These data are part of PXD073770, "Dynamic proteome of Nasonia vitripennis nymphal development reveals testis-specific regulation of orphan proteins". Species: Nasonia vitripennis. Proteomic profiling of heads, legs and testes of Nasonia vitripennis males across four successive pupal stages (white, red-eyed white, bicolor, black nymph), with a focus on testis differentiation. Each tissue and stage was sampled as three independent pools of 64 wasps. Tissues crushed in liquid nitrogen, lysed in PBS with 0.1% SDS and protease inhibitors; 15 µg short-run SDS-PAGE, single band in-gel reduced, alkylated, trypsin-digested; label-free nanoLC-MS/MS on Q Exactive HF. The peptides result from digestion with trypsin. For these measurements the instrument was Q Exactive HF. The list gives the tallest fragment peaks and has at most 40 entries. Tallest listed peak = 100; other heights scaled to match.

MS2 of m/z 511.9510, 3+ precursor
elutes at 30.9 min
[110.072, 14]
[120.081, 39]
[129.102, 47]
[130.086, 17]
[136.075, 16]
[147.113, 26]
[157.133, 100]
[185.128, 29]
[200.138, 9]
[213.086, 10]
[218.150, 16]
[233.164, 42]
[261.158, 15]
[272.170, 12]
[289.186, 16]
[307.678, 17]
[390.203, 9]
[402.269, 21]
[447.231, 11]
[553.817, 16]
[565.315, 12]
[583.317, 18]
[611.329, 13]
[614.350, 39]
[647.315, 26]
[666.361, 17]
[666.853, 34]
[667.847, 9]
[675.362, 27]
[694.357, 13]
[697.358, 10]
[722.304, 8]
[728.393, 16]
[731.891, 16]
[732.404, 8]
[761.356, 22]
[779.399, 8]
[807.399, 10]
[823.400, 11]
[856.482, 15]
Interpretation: ALQDHLKNPDIAAK, 0.99
Modifications: none; Formula: C67H112N20O21; Calculated mass: 1532.8311 Da; Precursor mass error: +0.1 ppm; Cleavages seen: 10 of 13; Protein: Stress-induced-phosphoprotein 1 (100119701, A0A7M7G5E0); Precursor neutral mass: 1532.831 Da
Labelled peaks: 157.133 = a2, 129.102 = y1-H2O, 614.350 = y6, 666.853 = y12-NH3++, 185.128 = b2, 675.362 = y12++, 147.113 = y1, 402.269 = y4, 130.086 = y1-NH3, 307.678 = y6++, 666.361 = y12-H2O++, 218.150 = y2, 553.817 = y10++, 289.186 = y3, 728.393 = y7, 856.482 = y8, 110.072 = imm(H), 611.329 = y11++, 213.086 = PD internal, 200.138 = y2-H2O